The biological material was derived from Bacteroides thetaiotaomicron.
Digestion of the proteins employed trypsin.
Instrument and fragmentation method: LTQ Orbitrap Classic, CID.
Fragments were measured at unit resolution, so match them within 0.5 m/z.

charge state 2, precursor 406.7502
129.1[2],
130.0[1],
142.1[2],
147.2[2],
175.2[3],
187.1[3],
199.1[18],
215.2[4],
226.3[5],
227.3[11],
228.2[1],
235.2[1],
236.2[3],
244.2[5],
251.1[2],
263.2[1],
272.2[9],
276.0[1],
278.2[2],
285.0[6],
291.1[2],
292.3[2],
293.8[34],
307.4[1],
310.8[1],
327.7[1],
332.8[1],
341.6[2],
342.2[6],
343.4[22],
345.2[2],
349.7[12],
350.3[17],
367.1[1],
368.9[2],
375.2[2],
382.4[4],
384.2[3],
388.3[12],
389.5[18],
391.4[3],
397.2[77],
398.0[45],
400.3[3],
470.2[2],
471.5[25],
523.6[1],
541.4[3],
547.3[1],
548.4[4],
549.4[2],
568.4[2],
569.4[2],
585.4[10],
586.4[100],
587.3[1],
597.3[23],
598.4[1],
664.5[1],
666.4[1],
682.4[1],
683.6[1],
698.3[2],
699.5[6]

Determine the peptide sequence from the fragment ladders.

For precursor m/z 406.7502 and charge 2+: neutral mass 811.486 Da.

For the y series, read from the C-terminus and start from water plus a proton (19.018):
y1 175.2: +156.2 = R
y2 272.2: +97.0 = P
y3 343.4: +71.2 = A
y4 471.5: +128.1 = K/Q
y5 586.4: +114.9 = D
y6 699.5: +113.1 = L/I
Intact peptide (MH+) less the final y ion: 113.0 = L/I

b ladder from the N-terminus, baseline proton = 1.007:
b2 227.3: +226.3 = a gap consistent with E + P, or L/I + L/I
b3 342.2: +114.9 = D
b5 541.4: +199.2 = a gap consistent with A + K/Q
MH+ - H2O - last b ion: 253.1 = a gap consistent with P + R

Calculated mass 811.492 Da; matched peptide LIDKAPR. The steps do not tell L from I or K from Q, so the letters chosen there are not shown by the ladders.

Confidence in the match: 0.90
Peaks accounted for: 175.2 -> y1; 199.1 -> a2; 227.3 -> b2; 272.2 -> y2; 293.8 -> y5^2+; 342.2 -> b3; 343.4 -> y3; 350.3 -> y6^2+; 471.5 -> y4; 541.4 -> b5; 568.4 -> y5-H2O; 586.4 -> y5; 587.3 -> y5 iso1; 699.5 -> y6